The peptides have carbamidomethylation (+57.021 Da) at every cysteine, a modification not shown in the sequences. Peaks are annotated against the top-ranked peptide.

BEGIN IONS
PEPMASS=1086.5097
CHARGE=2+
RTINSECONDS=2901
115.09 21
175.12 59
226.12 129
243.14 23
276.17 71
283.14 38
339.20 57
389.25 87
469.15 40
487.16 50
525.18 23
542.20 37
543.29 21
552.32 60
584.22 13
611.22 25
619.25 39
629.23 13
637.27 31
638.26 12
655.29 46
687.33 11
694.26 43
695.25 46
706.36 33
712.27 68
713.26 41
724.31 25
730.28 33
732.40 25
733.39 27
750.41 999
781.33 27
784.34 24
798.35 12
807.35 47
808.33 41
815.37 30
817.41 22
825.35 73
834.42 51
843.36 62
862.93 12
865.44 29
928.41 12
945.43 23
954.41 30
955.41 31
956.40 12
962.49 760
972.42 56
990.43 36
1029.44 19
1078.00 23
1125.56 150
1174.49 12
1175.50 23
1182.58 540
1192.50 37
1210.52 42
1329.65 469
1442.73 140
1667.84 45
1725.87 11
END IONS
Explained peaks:
- 175.12: y1+
- 276.17: y2+
- 389.25: y3+
- 552.32: y4+
- 750.41: y6+
- 865.44: y7+
- 962.49: y8+
- 1125.56: y9+
- 1182.58: y10+
- 1329.65: y11+
- 1442.73: y12+
- 1667.84: y14+
- 834.42: y14++
- 862.93: y15++
- 730.28: b7+
- 843.36: b8+
- 990.43: b9+
- 1210.52: b11+
- 732.40: y6-H2O+
- 733.39: y6-NH3+
- 487.16: b5-H2O+
- 584.22: b6-H2O+
- 712.27: b7-H2O+
- 825.35: b8-H2O+
- 972.42: b9-H2O+
- 1029.44: b10-H2O+
- 1192.50: b11-H2O+
- 815.37: a8+
- 1078.00: parent-NH3++
- 226.12: internal PQ
- 283.14: internal GPQ
- 339.20: internal PQL
- 543.29: internal PQLFG
- 687.33: internal PDPTYL
Interpretation: (+42.01)-SCTGGPQLFGYPDPTYLTR
Conf.: 0.99
PTMs: acetylation on the N-terminus; Chemical formula: C97H142N24O31S; Precursor error: +2.5 ppm; Cleavages seen: 13 of 18; Protein's organism: Homo sapiens; Order not shown by the fragments: S1-G4, P6-Q7, P14-T15

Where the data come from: In terms of species, the sample is from Homo sapiens. Tandem mass spectra were obtained by HCD.